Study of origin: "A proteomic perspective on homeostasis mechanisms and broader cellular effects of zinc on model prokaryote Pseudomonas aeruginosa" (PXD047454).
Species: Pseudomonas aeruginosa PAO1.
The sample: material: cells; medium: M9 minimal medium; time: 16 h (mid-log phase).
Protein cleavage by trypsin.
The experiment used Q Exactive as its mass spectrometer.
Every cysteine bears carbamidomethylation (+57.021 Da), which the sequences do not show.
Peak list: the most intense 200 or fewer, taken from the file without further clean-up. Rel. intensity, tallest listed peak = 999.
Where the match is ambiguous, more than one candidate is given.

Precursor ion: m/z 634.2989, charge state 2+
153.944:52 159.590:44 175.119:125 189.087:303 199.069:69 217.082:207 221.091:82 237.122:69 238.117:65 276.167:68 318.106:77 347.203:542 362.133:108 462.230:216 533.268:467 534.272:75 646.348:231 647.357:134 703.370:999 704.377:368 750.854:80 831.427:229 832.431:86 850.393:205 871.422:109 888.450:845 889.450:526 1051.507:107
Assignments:
m/z 175.119: y1 +R
m/z 276.167: y2 +T
m/z 347.203: y3 +A
m/z 462.230: y4 +D
m/z 533.268: y5 +A
m/z 646.348: y6 +L
m/z 703.370: y7 +G
m/z 831.427: y8 +Q
m/z 888.450: y9 +G
m/z 1051.507: y10 +Y
m/z 217.082: b2 +DT
m/z 871.422: y9-17
m/z 199.069: b2-18
m/z 362.133: b3-18
m/z 189.087: a2
m/z 221.091: internal-YG
m/z 534.272: y5 M+1
m/z 647.357: y6 M+1
m/z 704.377: y7 M+1
m/z 832.431: y8 M+1
m/z 889.450: y9 M+1
Interpretation: DTYGQGLADATR
Match confidence: confident, 99%
Formula: C52H82N16O21 | Mass error: -0.6 ppm | Backbone bonds with an ion: 10 of 11 | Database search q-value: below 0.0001 | Taxon: Pseudomonas aeruginosa | Measured neutral mass: 1266.583 Da | Order not shown by the fragments: D1-T2